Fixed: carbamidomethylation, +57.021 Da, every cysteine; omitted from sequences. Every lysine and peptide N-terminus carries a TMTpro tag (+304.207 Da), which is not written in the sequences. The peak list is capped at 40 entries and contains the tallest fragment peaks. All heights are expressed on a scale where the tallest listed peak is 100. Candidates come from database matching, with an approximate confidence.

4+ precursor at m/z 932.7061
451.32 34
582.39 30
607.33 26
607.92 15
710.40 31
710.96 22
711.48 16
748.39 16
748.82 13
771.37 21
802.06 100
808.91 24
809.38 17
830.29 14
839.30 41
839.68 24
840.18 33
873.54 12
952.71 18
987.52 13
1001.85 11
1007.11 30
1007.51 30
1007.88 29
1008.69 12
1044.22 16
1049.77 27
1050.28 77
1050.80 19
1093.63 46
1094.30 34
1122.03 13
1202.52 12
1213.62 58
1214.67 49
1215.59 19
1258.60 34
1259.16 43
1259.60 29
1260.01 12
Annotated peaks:
451.32	y1 +K
582.39	y2 +M
710.40	y3 +Q
873.54	y4 +Y
1213.62	y7 +PEN
1122.03	b16²⁺
748.39	b16³⁺
1258.60	b18²⁺ +CL
839.30	b18³⁺
1007.11	b22³⁺
1049.77	b23³⁺ +Q
607.33	y7²⁺ or b8-H2O²⁺
987.52	y5 or b6
1214.67	y7 M+1
Peptide matches:
#1 NARPEDLMNMQHCNLLCLPENYQMK, probability 90%
Molecular formula: C145[13C]14H257N41[15N]4O47S5
Explained intensity: 37%
Bond coverage: 6 of 24
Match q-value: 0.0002
Source protein: N-alpha-acetyltransferase 10 (NAA10, P41227)
Neutral mass: 3726.795 Da
Order not fixed by the main ion series: N1-L16, C17-L18, P19-N21

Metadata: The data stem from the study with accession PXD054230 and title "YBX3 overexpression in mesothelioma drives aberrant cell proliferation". Organism of origin: Homo sapiens. Recorded for this sample: material: cultured cells; mixed conditions: mesothelioma patient-derived cell lines 7T, 8T, 13T and healthy primary control cells. Cleavage enzyme: trypsin. MS2 spectra: CID, acquired on Orbitrap Fusion Lumos. Expect fragment mass errors of up to 0.5 m/z.